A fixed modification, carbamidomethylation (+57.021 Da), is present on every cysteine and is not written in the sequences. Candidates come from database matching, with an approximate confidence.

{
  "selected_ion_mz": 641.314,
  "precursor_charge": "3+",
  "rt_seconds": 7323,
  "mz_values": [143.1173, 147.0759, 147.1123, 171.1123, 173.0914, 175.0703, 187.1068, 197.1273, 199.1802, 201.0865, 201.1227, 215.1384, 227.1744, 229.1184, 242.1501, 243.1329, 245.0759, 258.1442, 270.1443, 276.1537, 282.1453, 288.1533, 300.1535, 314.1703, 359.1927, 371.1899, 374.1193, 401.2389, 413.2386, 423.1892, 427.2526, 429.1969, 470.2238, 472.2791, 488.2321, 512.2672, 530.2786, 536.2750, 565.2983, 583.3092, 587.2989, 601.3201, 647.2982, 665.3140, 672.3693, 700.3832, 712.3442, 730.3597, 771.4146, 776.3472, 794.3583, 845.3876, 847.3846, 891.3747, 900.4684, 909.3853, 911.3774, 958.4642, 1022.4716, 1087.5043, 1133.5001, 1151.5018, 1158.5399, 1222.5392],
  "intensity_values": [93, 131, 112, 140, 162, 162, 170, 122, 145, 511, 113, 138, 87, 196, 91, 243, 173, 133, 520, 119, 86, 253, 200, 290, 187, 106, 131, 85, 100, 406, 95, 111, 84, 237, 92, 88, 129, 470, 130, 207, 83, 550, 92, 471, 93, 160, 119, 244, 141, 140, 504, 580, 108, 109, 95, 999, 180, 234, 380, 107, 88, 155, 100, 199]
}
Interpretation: SSLIEAVAELDEELM[Oxidation]EK, 99%
Mods: oxidation on M15; Protein match: Elongation factor G (fusA, A0ABN3ZF15); Location: 212-228; Observed mass: 1920.920 Da; Residues whose order the peaks leave open: none
Labelled peaks:
m/z 147.11: y1+
m/z 276.15: y2+
m/z 423.19: y3+
m/z 536.28: y4+
m/z 665.31: y5+
m/z 794.36: y6+
m/z 909.39: y7+
m/z 1022.47: y8+
m/z 1151.50: y9+
m/z 1222.54: y10+
m/z 175.07: b2+
m/z 288.15: b3+
m/z 401.24: b4+
m/z 530.28: b5+
m/z 601.32: b6+
m/z 700.38: b7+
m/z 771.41: b8+
m/z 900.47: b9+
m/z 258.14: y2-H2O+
m/z 359.19: y3-CH4SO+
m/z 647.30: y5-H2O+
m/z 730.36: y6-CH4SO+
m/z 776.35: y6-H2O+
m/z 845.39: y7-CH4SO+
m/z 891.37: y7-H2O+
m/z 958.46: y8-CH4SO+
m/z 1087.50: y9-CH4SO+
m/z 1133.50: y9-H2O+
m/z 1158.54: y10-CH4SO+
m/z 270.14: b3-H2O+
m/z 512.27: b5-H2O+
m/z 583.31: b6-H2O+
m/z 147.08: a2+
m/z 143.12: AV-CO internal
m/z 171.11: AV internal
m/z 173.09: EA-CO internal
m/z 199.18: LI-CO internal
m/z 201.09: EA internal
m/z 201.12: SL internal
m/z 215.14: IE-CO internal
m/z 227.17: LI internal
m/z 229.12: LD internal
m/z 242.15: AVA internal
m/z 243.13: IE internal
m/z 245.08: DE internal
m/z 282.15: EAV-H2O internal
m/z 300.15: EAV internal
m/z 314.17: IEA internal
m/z 371.19: EAVA internal
m/z 374.12: DEE internal
m/z 413.24: IEAV internal
m/z 427.25: LIEA internal
m/z 429.20: AELD internal

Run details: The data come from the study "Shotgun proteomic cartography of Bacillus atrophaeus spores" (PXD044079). The biological source of the sample is Bacillus atrophaeus ATCC 9372. The digesting enzyme was trypsin. The peptides were measured on Q Exactive HF.